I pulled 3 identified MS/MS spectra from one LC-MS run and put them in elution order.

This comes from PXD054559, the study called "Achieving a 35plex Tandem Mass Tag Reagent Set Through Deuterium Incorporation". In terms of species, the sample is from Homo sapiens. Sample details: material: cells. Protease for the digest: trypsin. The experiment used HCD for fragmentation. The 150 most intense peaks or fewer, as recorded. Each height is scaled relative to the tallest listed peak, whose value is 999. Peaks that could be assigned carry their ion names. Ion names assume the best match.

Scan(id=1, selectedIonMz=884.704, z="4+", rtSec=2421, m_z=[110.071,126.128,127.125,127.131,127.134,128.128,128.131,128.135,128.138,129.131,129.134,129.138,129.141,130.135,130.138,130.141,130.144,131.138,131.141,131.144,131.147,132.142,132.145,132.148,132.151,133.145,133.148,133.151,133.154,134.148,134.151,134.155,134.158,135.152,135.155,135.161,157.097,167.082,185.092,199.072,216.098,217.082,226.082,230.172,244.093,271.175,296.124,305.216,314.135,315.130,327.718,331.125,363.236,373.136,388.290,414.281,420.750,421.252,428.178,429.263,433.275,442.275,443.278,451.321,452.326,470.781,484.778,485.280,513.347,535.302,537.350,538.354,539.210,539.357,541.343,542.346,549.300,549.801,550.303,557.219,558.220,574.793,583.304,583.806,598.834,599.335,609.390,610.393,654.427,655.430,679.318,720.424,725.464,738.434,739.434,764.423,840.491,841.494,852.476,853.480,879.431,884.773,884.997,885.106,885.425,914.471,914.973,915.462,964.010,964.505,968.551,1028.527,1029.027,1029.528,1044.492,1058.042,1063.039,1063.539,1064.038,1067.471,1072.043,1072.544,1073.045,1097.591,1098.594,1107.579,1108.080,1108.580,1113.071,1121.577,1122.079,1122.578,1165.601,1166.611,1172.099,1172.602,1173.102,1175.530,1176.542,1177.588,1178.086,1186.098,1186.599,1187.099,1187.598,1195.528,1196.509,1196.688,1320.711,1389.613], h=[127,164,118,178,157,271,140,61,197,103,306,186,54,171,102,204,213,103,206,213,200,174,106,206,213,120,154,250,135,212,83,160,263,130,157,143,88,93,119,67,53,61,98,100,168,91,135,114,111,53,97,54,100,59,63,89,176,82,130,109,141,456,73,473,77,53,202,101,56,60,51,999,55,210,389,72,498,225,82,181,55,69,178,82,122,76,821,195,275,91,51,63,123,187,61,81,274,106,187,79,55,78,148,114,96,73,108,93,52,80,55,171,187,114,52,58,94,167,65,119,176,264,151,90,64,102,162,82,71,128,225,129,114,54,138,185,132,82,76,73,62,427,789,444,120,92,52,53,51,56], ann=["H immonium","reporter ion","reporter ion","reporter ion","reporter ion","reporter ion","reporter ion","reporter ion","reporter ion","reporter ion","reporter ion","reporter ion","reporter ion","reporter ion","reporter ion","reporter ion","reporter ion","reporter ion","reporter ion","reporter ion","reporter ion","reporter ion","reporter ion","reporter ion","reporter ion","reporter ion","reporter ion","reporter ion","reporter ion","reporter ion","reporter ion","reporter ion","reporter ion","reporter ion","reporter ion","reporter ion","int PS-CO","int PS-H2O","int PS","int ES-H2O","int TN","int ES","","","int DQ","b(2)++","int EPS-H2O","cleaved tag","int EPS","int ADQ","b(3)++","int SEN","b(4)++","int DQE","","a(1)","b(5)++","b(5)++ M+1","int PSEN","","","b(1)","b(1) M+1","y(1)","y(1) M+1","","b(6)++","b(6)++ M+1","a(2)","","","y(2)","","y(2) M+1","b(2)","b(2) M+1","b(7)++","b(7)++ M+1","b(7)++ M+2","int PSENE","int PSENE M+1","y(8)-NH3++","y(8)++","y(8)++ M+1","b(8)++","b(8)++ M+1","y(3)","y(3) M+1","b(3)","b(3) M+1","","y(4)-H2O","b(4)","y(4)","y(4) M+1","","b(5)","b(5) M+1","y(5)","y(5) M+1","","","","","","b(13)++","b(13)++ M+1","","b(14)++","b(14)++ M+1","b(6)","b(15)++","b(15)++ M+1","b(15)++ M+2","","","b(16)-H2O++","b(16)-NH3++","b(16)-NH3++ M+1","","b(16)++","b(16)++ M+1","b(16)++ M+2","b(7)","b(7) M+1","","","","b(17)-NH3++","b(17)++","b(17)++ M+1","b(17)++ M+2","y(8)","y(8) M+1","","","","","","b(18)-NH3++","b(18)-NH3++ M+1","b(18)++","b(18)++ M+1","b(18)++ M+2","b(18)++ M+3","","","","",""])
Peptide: [TMTpro]-HVIADQEVMETNRVESVEPSENEASK[TMTpro]
Confidence: very strong, 99%
Chemical formula: C136[13C]14H245N37[15N]4O54S | Theoretical neutral mass: 3534.7757 Da | Protein's organism: Homo sapiens | Observed mass: 3534.787 Da

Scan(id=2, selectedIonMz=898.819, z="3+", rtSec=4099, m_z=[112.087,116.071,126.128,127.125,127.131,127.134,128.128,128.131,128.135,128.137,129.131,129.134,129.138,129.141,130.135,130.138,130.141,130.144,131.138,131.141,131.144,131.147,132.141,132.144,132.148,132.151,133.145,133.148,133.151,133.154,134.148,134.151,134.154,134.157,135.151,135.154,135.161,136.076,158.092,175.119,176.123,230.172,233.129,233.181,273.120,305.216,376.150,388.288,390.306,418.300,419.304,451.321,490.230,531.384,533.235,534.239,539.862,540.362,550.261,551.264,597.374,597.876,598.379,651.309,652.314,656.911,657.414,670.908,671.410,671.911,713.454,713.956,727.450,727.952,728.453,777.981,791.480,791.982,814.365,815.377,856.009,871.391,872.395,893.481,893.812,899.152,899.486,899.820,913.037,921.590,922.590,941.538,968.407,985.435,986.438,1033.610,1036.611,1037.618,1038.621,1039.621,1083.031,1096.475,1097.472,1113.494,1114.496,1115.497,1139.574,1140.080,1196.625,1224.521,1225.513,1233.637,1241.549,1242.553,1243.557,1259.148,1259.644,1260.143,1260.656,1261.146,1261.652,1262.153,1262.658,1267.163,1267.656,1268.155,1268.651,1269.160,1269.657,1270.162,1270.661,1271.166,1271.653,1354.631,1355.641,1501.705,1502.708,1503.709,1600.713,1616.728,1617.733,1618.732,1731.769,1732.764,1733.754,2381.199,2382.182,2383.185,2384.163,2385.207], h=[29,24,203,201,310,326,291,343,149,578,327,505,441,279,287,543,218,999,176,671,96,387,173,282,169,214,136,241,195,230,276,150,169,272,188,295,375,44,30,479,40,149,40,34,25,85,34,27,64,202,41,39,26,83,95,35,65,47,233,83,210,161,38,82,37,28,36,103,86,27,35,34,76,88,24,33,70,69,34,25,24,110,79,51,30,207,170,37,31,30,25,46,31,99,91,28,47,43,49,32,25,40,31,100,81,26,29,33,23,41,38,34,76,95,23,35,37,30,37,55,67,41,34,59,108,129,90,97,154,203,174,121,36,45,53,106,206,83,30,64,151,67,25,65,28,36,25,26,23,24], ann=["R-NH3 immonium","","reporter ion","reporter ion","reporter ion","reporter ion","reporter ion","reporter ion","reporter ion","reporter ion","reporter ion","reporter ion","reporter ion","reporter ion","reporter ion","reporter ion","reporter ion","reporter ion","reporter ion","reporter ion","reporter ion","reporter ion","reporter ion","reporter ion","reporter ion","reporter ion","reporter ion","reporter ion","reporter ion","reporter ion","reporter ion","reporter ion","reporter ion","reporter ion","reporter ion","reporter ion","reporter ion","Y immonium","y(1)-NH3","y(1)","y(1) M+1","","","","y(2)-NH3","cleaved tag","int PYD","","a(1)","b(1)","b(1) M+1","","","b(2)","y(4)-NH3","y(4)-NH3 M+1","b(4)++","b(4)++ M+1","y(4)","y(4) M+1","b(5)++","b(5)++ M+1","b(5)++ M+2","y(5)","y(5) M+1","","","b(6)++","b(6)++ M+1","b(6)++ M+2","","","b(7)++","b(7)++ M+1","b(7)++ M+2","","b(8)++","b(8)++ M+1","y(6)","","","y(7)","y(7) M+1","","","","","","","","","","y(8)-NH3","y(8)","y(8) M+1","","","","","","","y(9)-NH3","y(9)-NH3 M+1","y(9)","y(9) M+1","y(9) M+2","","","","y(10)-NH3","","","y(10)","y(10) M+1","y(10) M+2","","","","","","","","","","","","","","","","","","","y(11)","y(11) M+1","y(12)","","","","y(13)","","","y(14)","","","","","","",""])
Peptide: [TMTpro]-LIK[TMTpro]DDFLQQNGYTPYDR
Confidence: very strong, 99%
Chemical formula: C110[13C]14H190N26[15N]4O36 | Theoretical neutral mass: 2693.4310 Da | Protein's organism: Homo sapiens | Observed mass: 2693.435 Da

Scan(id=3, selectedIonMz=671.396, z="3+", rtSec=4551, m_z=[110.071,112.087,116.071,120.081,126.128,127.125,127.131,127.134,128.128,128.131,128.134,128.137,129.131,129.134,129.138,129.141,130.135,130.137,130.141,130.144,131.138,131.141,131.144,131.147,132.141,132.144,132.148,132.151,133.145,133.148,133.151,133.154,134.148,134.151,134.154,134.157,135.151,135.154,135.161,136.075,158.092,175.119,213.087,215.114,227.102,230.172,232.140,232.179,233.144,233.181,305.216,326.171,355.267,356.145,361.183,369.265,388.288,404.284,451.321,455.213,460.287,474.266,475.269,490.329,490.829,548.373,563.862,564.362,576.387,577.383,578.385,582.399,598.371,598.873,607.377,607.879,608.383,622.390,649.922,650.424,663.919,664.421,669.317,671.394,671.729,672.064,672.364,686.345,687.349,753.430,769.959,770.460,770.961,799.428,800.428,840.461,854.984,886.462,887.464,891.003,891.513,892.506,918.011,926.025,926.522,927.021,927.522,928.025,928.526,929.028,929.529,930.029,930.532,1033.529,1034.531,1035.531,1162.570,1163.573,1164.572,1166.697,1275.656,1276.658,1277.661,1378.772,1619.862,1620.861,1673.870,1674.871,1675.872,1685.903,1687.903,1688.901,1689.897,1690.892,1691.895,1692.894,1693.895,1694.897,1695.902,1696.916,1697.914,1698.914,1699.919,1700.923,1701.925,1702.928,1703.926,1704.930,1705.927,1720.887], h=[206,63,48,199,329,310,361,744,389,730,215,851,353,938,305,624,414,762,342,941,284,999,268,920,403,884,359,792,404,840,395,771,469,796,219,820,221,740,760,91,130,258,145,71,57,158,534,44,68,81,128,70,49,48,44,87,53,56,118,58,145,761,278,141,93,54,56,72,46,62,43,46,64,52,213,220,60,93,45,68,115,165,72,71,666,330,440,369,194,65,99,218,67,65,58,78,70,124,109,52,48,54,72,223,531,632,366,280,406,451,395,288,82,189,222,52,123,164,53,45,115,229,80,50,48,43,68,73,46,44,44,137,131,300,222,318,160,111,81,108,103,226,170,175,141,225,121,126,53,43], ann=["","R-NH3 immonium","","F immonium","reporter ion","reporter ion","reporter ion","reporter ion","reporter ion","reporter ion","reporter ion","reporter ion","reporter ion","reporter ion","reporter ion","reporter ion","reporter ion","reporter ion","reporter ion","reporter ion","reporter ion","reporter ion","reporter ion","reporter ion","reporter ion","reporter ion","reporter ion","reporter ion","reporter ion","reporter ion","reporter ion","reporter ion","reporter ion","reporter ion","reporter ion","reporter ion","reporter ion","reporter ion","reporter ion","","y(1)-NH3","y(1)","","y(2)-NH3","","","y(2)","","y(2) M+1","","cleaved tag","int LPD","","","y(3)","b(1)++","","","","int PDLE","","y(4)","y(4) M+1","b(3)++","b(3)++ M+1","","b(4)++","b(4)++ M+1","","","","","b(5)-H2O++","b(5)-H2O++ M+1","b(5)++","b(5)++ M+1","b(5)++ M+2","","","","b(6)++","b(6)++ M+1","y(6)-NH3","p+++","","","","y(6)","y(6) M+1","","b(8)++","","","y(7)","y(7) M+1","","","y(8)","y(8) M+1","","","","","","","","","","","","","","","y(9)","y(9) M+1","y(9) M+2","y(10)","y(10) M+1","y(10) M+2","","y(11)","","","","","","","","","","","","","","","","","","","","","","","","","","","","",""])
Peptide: [TMTpro]-K[TMTpro]IEFSLPDLEGR
Confidence: very strong, 99%
Chemical formula: C79[13C]14H152N18[15N]4O26 | Theoretical neutral mass: 2011.1599 Da | Protein's organism: Homo sapiens | Observed mass: 2011.166 Da